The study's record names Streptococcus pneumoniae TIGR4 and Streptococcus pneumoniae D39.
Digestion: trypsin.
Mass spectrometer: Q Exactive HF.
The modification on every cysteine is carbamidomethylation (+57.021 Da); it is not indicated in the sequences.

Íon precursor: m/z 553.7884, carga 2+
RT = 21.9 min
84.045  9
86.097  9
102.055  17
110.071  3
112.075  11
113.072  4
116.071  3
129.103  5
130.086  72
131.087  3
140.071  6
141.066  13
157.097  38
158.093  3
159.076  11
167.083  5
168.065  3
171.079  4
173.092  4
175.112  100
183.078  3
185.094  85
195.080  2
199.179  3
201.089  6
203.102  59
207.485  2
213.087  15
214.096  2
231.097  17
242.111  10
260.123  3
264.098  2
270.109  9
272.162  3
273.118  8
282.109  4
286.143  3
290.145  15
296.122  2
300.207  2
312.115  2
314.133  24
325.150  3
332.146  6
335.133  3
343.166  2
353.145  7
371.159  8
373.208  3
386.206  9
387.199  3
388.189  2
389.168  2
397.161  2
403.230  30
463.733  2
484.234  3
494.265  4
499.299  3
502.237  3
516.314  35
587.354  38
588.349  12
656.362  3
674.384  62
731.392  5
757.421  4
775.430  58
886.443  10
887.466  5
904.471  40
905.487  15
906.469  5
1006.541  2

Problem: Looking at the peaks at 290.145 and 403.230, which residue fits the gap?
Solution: The interval measures 113.085 and matches leucine or isoleucine (L/I), residue mass 113.084.

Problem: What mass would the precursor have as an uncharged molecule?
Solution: Using (m/z − 1.00728) × 2, the mass is 1105.562 Da.

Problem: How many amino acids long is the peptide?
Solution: 10 amino acid residues.

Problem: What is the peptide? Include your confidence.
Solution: TTETSALLDR (0.99)

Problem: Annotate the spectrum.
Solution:
290.145,y2
403.230,y3
516.314,y4
587.354,y5
674.384,y6
775.430,y7
904.471,y8
203.102,b2
332.146,b3
158.093,y1-NH3
273.118,y2-NH3
386.206,y3-NH3
757.421,y7-H2O
185.094,b2-H2O
314.133,b3-H2O
141.066,internal SA-H2O
159.076,internal SA
213.087,internal TE-H2O
231.097,internal TE
260.123,internal TSA
272.162,internal SAL
373.208,internal TSAL
389.168,internal ETSA
84.045,E-H2O immonium
86.097,L/I immonium
102.055,E immonium

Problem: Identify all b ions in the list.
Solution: b2 and b3.